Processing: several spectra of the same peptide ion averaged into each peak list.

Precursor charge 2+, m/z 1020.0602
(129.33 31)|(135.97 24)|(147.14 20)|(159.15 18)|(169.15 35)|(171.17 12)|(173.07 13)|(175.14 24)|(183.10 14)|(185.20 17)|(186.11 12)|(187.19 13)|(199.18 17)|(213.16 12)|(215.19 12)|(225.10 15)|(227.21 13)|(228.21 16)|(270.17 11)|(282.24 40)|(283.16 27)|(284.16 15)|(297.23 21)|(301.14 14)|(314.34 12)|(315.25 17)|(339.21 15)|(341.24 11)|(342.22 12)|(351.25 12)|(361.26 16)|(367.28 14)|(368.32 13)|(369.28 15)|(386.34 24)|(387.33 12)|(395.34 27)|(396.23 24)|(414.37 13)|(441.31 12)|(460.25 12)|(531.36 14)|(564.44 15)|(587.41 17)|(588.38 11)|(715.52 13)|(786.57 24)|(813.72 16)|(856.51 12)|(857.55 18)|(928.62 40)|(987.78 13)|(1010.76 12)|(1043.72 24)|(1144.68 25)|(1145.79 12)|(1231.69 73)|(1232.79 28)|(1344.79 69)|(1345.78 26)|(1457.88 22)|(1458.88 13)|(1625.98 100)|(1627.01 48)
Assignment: LGGSVPAILSTDAAAAIAVADR
Reliability: 99%
Other contenders: none close
Mods: none
Elemental formula: C88H151N25O30
Calculated mass: 2038.1059 Da
Share of listed intensity explained: 54%
Bonds covered: 17 of 21
Identified fragments:
171.17 b2
175.14 y1
228.21 b3
297.23 b4-H2O
315.25 b4
361.26 y3
386.34 a5
414.37 b5
460.25 y4
531.36 y5
564.44 b7-H2O
715.52 y7
786.57 y8
813.72 y17 2+
857.55 y9
928.62 y10
1043.72 y11
1144.68 y12
1145.79 y12 isotope
1231.69 y13
1232.79 y13 isotope
1344.79 y14
1345.78 y14 isotope
1457.88 y15
1458.88 y15 isotope
1625.98 y17
1627.01 y17 isotope

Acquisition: Derived from Zea mays. Fragmentation | HCD. Fragments were measured at unit resolution, so match them within 0.5 m/z.